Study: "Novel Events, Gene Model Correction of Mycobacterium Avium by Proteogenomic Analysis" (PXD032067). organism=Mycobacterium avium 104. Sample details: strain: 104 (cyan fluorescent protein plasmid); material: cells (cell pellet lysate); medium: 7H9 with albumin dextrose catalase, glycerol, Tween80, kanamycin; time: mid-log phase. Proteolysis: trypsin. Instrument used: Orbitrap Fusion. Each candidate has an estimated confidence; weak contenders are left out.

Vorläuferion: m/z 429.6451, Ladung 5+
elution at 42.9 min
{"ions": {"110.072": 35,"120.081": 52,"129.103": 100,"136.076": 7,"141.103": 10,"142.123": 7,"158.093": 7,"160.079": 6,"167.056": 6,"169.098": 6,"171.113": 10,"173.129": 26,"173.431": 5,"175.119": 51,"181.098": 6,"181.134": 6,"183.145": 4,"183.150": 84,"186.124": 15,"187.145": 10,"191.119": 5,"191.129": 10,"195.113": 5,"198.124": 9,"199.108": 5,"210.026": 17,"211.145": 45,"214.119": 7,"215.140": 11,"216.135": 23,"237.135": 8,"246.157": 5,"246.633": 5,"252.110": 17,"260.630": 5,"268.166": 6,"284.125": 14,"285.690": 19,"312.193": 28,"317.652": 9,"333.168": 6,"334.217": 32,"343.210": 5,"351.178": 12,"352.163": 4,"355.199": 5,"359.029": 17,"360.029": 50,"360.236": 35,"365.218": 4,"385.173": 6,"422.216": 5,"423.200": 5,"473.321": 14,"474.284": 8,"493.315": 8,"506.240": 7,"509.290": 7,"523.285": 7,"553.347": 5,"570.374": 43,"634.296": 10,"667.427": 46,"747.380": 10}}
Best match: PLTPADVHNVAFSKPPIGKR
Assignment confidence: 90%
Modified residues: none
Formula: C98H158N28O26
Calculated monoisotopic mass: 2143.1902 Da
Mass error: -0.5 ppm
Matched intensity: 68%
Backbone bonds with an ion: 7 of 19
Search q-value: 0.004
Source protein: Cell wall synthesis protein Wag31 (wag31, A0A2A3L3G0)
Position in protein: 2-21
Neutral mass: 2143.189 Da
Order not shown by the fragments: P1-L2, P4-K14, G18-K19
Peak assignments: 183.150 -> a2; 120.081 -> Imm-F; 175.119 -> y1; 667.427 -> y6; 211.145 -> b2; 570.374 -> y5; 360.236 -> y3; 110.072 -> Imm-H; 334.217 -> y6^2; 312.193 -> b3; 216.135 -> internal SK; 285.690 -> y5^2; 252.110 -> internal HN; 186.124 -> internal GK; 473.321 -> y4; 284.125 -> internal PAD; 351.178 -> internal VHN; 215.140 -> internal LT; 187.145 -> internal LT-CO; 171.113 -> internal VA; 634.296 -> internal PADVHN; 141.103 -> internal PA-CO; 198.124 -> internal SK-H2O; 237.135 -> internal VH; 493.315 -> internal PPIGK; 158.093 -> y1-NH3; 214.119 -> internal NV; 181.098 -> internal TP-H2O; 268.166 -> internal PIG; 385.173 -> internal TPAD; 169.098 -> internal PA; 343.210 -> y3-NH3; 553.347 -> y5-NH3; 195.113 -> internal PP; 199.108 -> internal TP; 423.200 -> internal ADVH; 422.216 -> internal HNVA; 365.218 -> internal PPIG; 352.163 -> internal DVH